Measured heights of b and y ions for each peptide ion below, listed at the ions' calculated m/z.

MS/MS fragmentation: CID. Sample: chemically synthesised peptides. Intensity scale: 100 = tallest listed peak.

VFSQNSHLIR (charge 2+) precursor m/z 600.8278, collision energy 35
175.119 3 y1+
247.144 9 b2+
288.203 12 y2+
313.193 1 y5++
334.176 3 b3+
370.214 2 y6++
401.287 15 y3+
434.243 4 y7++
457.230 1 b8++
462.235 2 b4+
477.759 100 y8++
538.346 15 y4+
551.294 49 y9++
576.278 3 b5+
625.378 21 y5+
663.310 2 b6+
739.421 30 y6+
800.369 9 b7+
867.480 13 y7+
913.453 15 b8+
954.512 53 y8+
1026.537 21 b9+
1101.580 1 y9+

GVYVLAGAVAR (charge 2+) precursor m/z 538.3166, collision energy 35
157.097 1 b2+
175.119 7 y1+
237.145 1 y5++
246.156 16 y2+
320.160 14 b3+
329.206 1 y7++
345.224 18 y3+
416.262 21 y4+
419.229 31 b4+
460.272 28 y9++
473.283 100 y5+
509.806 11 y10++
532.313 2 b5+
544.320 43 y6+
603.350 86 b6+
657.404 41 y7+
660.372 17 b7+
731.409 19 b8+
756.473 14 y8+
830.477 21 b9+
901.514 10 b10+
919.536 7 y9+

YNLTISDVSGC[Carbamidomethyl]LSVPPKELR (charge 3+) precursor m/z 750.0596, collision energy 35
273.174 1 y4++
278.114 9 b2+
288.203 3 y2+
370.227 5 y6++
391.198 10 b3+
417.246 2 y3+
419.761 2 y7++
463.277 2 y8++
492.245 9 b4+
519.819 3 y9++
545.341 1 y4+
605.329 9 b5+
628.345 12 y11++
642.393 5 y5+
671.861 43 y12++
692.361 8 b6+
721.395 18 y13++
739.446 6 y6+
778.909 21 y14++
822.425 100 y15++
838.515 3 y7+
878.967 52 y16++
906.457 4 b8+
916.467 9 b17++
925.547 44 y8+
929.491 83 y17++
986.033 61 y18++
1037.530 3 b19++
1038.631 2 y9+
1043.054 14 y19++
1198.661 2 y10+
1210.541 2 b11+
1255.683 2 y11+
1323.625 1 b12+
1342.715 1 y12+
1509.725 1 b14+